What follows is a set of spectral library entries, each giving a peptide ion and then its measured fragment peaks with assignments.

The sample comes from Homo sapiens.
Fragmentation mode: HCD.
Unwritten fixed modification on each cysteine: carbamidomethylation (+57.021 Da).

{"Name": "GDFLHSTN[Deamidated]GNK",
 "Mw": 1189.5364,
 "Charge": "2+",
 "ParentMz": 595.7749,
 "mzs": [110.072,114.797,120.081,120.089,127.051,129.102,130.087,143.119,147.113,157.673,175.119,179.093,185.129,209.090,218.039,225.098,226.119,233.165,244.128,251.151,257.312,261.156,283.140,318.178,320.124,323.294,356.069,357.067,370.670,379.674,406.156,412.164,416.175,423.160,433.203,437.307,441.173,492.238,493.682,525.247,525.678,534.258,542.276,552.278,570.269,579.262,603.270,621.284,657.298,699.857,722.321,740.332,742.323,758.340,806.499,873.371],
 "intensities": [36,3,100,6,3,71,23,3,20,3,21,4,4,5,4,10,23,5,4,7,4,6,18,51,56,4,6,10,4,10,4,5,5,8,35,10,19,5,10,5,8,34,18,68,23,8,6,43,8,5,6,26,5,53,6,8],
 "annotation": ["Imm-H","","Imm-F","","","y1-H2O","y1-NH3","","y1","","","","","","","HS internal","","","y2-NH3","LH internal","","y2","","y3","b3","","","","b7-H2O^2+","b7^2+","","","y4-NH3","","b4","","HSTN[Deamidated] internal","","","","","y5","a5","","b5","","y6-H2O","y6","b6","","","b7-H2O","","b7","","b8"]}
Estimated probability: 0.99

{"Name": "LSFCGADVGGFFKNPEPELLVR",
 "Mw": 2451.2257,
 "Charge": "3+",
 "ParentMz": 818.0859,
 "mzs": [120.081,129.102,130.086,133.043,136.076,147.113,165.103,173.056,173.129,175.119,183.150,199.108,201.124,207.113,211.145,213.051,215.139,226.119,227.104,229.118,235.108,242.186,243.134,244.093,262.120,274.119,276.171,289.097,298.141,308.107,315.166,316.150,326.135,330.182,344.147,356.219,365.128,404.124,427.254,500.356,505.188,537.278,551.194,651.326,726.452,795.944,801.938,851.473,855.497,908.986,952.547,973.014,993.475,1044.514,1049.565,1053.026,1066.590,1067.445,1126.568,1170.082,1194.690,1341.751,1545.849,1602.871],
 "intensities": [58,62,8,9,16,12,14,6,17,24,15,7,18,14,13,6,5,11,9,5,5,5,5,7,6,5,11,7,12,6,5,5,14,12,8,7,5,16,10,11,5,5,6,5,72,5,8,10,6,7,100,23,6,6,6,17,50,5,5,6,19,17,6,21],
 "annotation": ["Imm-F","","","Imm-C(cam)","","","","","a2","y1","","PE-CO internal","b2","SF-CO internal","","","EL-CO internal","","PE internal","","SF internal","","EL internal","GAD internal","GGF internal","","FK internal","CGA internal","","FC internal","","","","b3-H2O","","ELL internal","FCG internal","CGAD internal","","y4","","","","","y6","","y14^2+","y15^2+","y7","y16^2+","y8","y18^2+","","y19-NH3^2+","y9-NH3","y19^2+","y9","","y20^2+","y21^2+","y10","y11","y13","y14"]}
Estimated probability: 0.99

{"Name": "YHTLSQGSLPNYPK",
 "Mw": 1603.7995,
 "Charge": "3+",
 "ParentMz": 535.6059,
 "mzs": [110.071,113.060,129.102,130.086,131.070,133.086,136.076,147.113,149.045,157.086,159.065,173.128,175.097,177.112,187.108,187.144,198.088,212.103,216.098,219.123,221.085,226.154,239.094,240.134,244.165,281.051,284.102,299.062,301.128,317.055,318.050,320.029,341.017,344.977,359.028,375.166,384.167,402.178,407.228,415.036,420.191,483.283,497.252,503.107,515.263,519.140,521.270,584.282,601.306,602.298,618.325,712.349,730.352,731.413,769.365,781.399,787.372,818.439,828.375,838.383,839.380,856.397,874.410,875.457],
 "intensities": [3,2,4,1,3,5,4,4,5,1,12,2,1,1,2,3,1,9,1,1,4,2,3,2,11,22,2,51,10,5,1,3,1,1,5,12,2,4,6,14,2,13,4,12,4,3,2,9,5,5,100,1,1,7,1,1,2,3,1,1,4,16,9,10],
 "annotation": ["Imm-H","","y1-H2O","y1-NH3","","","Imm-Y","y1","","","","","","","","","SQ-H2O internal","PN internal","SQ internal","","","y2-H2O","","","y2","","","","b2","","","","","","","PNY internal","b3-H2O","b3","y3","","","","b4-H2O","","b4","","y4","b5-H2O","y5-NH3","b5","y5","b6-H2O","b6","y6","b7-H2O","","b7","y7","","","","b8-H2O","b8","y8"]}
Estimated probability: 0.99

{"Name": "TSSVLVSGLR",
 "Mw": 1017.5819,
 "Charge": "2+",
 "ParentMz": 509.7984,
 "mzs": [141.102,143.081,143.118,147.113,157.133,159.112,161.092,171.076,173.128,175.119,183.113,185.128,185.164,187.108,189.087,200.139,201.123,213.159,217.081,228.134,229.118,240.097,256.129,258.108,276.118,282.181,300.191,301.187,328.186,329.184,345.224,347.192,357.176,364.149,375.186,402.209,406.753,415.228,416.205,430.241,432.256,441.271,447.227,455.261,477.241,491.780,528.327,531.326,546.299,554.331,576.309,593.369,644.408,676.358,689.393,693.367,743.478,768.437,786.450,788.464,792.437,830.511,848.408,917.547],
 "intensities": [5,5,5,6,6,8,18,10,6,13,4,6,9,7,18,10,25,8,5,12,18,11,4,28,6,5,4,4,16,7,9,4,13,4,6,8,5,4,4,13,42,5,4,18,25,5,8,62,7,7,26,4,100,5,21,11,25,4,4,12,8,60,4,9],
 "annotation": ["","","","","","SV-CO internal","a2","b2-H2O","","y1","","","VL-CO internal","SV internal","b2","","","VL internal","","","","","","b3-H2O","b3","SVL-H2O internal","SVL internal","","","","y3","a4","b4-H2O","","b4","","y8-H2O^2+","y4-NH3","","","y4","","","","","","","y5","","","","","y6","","","","y7","","","","","y8","","y9"]}
Estimated probability: 0.99